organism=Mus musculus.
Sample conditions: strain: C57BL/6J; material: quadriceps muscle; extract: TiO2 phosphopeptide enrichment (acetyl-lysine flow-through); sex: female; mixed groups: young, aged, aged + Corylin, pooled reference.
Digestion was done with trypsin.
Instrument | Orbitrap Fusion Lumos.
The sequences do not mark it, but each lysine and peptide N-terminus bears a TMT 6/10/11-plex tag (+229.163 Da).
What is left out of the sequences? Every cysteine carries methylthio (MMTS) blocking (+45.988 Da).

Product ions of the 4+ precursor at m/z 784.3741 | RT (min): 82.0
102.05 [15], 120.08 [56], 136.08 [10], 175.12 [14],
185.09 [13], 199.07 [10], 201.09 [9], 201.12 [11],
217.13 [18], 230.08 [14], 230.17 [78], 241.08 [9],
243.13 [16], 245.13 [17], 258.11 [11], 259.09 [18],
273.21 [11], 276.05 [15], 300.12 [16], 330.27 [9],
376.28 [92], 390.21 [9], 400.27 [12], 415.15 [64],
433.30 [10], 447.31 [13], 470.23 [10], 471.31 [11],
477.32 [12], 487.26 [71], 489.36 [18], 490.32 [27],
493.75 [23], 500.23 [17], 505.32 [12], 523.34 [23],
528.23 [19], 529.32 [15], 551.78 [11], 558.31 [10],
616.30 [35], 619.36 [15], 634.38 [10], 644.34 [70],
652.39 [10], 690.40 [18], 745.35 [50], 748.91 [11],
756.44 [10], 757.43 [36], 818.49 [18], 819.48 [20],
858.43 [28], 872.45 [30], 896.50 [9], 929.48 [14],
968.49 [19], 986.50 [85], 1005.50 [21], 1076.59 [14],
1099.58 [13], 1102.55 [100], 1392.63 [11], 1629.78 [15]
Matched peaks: 175.12 (y1), 390.21 (y4), 487.26 (y5), 616.30 (y6), 745.35 (y7), 858.43 (y8), 1005.50 (y9), 1102.55 (y10), 551.78 (y10 2+), 1629.78 (y15), 400.27 (b2), 529.32 (b3), 644.34 (b4), 757.43 (b5), 872.45 (b6), 929.48 (b7), 986.50 (b8), 1099.58 (b9), 1392.63 (b12), 470.23 (y5-NH3), 968.49 (b8-H2O), 185.09 (int PS), 217.13 (int PF-CO), 230.08 (int DGG), 241.08 (int EE-H2O), 243.13 (int LE), 245.13 (int PF), 259.09 (int EE), 300.12 (int PSD), 415.15 (int PSDD), 528.23 (int PSDDL), 102.05 (immonium E), 120.08 (immonium F), 230.17 (cleaved tag)
Top candidate: GLEDLDGGLGSCLPSDDLPFLEEPASGR - 0.99
Formula: C131[13C]4H213N32[15N]O48S2; Error: -3.6 ppm; Intensity explained: 68%; Protein's organism: Mus musculus